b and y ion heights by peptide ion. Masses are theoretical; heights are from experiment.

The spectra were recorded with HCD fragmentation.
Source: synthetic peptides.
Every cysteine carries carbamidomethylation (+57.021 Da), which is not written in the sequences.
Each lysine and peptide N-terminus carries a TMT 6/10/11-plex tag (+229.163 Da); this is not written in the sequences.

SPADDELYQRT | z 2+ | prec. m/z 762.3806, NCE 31
276.167 / 0.040 = y2
317.202 / 0.740 = b1
404.225 / 0.060 = y3
485.292 / 0.050 = b3
567.289 / 0.060 = y4
600.319 / 0.510 = b4
604.283 / 0.070 = y10(2+)
680.373 / 0.260 = y5
702.852 / 0.380 = b10(2+)
715.346 / 0.620 = b5
809.415 / 0.750 = y6
844.389 / 0.530 = b6
924.442 / 0.620 = y7
957.473 / 0.460 = b7
1039.469 / 0.080 = y8
1110.506 / 0.080 = y9
1120.536 / 0.220 = b8
1207.559 / 1.000 = y10
1248.595 / 0.090 = b9

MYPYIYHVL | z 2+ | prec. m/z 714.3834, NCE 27
231.170 / 0.020 = y2
361.211 / 0.020 = b1
368.229 / 0.140 = y3
524.274 / 0.050 = b2
531.293 / 0.060 = y4
599.302 / 1.000 = b7(2+)
648.836 / 0.610 = b8(2+)
784.390 / 0.060 = b4
897.474 / 0.200 = b5
1060.537 / 0.350 = b6
1197.596 / 0.010 = b7

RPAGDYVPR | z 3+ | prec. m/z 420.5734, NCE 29
175.119 / 0.190 = y1
193.639 / 0.110 = b1(2+)
272.172 / 0.330 = y2
363.708 / 1.000 = b5(2+)
371.240 / 0.170 = y3
445.240 / 0.320 = b6(2+)
494.774 / 0.530 = b7(2+)
534.303 / 0.560 = y4
543.301 / 0.050 = b8(2+)
649.330 / 0.080 = y5
706.352 / 0.090 = y6
726.410 / 0.040 = b5
874.442 / 0.060 = y8
889.473 / 0.050 = b6

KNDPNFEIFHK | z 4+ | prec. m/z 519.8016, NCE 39
257.171 / 0.410 = y2(2+)
294.218 / 0.010 = b1(2+)
330.705 / 0.130 = y3(2+)
351.239 / 0.030 = b2(2+)
376.276 / 0.520 = y1
387.247 / 0.030 = y4(2+)
408.753 / 1.000 = b3(2+)
457.279 / 0.050 = b4(2+)
513.335 / 0.460 = y2
514.300 / 0.580 = b5(2+)
525.303 / 0.010 = y6(2+)
587.835 / 0.290 = b6(2+)
630.851 / 0.050 = y8(2+)
652.356 / 0.710 = b7(2+)
660.403 / 0.220 = y3
708.898 / 0.130 = b8(2+)
773.487 / 0.050 = y4
782.432 / 0.020 = b9(2+)
816.498 / 0.030 = b3
902.530 / 0.010 = y5